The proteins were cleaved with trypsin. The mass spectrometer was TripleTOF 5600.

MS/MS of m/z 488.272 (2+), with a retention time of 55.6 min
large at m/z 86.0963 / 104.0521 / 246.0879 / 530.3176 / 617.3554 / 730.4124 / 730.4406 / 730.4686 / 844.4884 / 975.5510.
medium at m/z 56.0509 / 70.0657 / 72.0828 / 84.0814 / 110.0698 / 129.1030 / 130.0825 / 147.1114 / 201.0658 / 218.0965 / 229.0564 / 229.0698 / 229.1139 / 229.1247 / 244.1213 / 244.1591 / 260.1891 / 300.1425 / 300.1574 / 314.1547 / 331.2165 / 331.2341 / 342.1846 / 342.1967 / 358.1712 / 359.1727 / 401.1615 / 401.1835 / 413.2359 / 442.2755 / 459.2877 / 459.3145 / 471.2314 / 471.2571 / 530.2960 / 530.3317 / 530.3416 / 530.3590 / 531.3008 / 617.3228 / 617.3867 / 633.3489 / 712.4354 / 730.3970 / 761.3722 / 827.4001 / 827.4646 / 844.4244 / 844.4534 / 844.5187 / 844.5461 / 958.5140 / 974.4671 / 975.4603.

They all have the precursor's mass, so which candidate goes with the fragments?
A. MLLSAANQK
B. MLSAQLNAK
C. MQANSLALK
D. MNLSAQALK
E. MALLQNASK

Answer: D, MNLSAQALK. Compare the matched b and y ions: 3 for A, 2 for B, 4 for C, 10 for D and 2 for E.

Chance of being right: 0.99
Peak assignments: y1 (147.1114), y2 (260.1891), y3 (331.2341), y4 (459.2877), y5 (530.3317), y6 (617.3554), y7 (730.4406), y8 (844.4884), b2 (246.0879), b3 (359.1727), y1-H2O (129.1030), y1-NH3 (130.0825), y7-H2O (712.4354), y8-NH3 (827.4646), a2 (218.0965), internal SAQA (358.1712), immonium K-NH3 (84.0814), immonium L/I (86.0963), immonium M (104.0521)